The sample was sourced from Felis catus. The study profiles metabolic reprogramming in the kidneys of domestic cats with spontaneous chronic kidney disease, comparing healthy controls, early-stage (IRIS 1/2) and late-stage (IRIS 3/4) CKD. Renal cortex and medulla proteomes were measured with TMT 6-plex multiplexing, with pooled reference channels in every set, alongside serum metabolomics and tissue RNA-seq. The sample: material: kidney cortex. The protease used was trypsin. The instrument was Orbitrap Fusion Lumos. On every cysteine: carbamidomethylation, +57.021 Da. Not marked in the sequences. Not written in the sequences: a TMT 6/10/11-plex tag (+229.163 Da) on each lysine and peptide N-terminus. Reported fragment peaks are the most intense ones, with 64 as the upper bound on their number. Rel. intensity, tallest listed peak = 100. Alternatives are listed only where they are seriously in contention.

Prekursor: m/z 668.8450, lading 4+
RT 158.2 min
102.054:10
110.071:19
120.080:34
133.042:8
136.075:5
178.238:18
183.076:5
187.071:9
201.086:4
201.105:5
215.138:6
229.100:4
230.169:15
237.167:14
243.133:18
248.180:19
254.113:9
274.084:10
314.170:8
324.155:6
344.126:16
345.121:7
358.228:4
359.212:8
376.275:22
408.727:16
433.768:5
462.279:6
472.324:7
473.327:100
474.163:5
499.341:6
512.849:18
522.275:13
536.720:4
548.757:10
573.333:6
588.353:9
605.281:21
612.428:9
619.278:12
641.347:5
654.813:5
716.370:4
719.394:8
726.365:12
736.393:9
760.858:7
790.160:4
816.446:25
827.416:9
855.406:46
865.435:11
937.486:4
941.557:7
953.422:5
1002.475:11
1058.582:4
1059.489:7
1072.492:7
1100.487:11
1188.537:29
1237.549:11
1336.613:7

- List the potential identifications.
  {"EYFGEFGEIEAIELPMDPK": 0.99}

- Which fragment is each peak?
    376.28 y1
  473.33 y2
  237.17 y2 2+
  588.35 y3
  719.39 y4
  816.45 y5
  408.73 y5 2+
  1058.58 y7
  359.21 b1
  522.28 b2
  726.37 b4
  855.41 b5
  1002.48 b6
  1059.49 b7
  1188.54 b8
  641.35 a3
  827.42 a5
  183.08 int EA-H2O
  187.07 int GE
  201.09 int EA
  201.11 int PM-CO
  215.14 int EI-CO
  229.10 int PM
  243.13 int EI
  314.17 int IEA
  344.13 int PMD
  102.05 imm(E)
  120.08 imm(F)
  136.08 imm(Y)
  230.17 cleaved tag

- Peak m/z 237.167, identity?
  m/z 237.167 is assigned as y2 2+, that is, the last 2 residues (PK), charge 2+.

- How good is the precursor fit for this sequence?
  With a calculated m/z of 668.8447, the error comes to +0.4 ppm.

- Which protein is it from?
  RRM domain-containing protein (HNRNPAB, A0ABI7ZGV0), residues 172 to 190 (other genes whose proteins hold it: 1).

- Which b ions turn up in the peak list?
  b1, b2, b4, b5, b6, b7 and b8.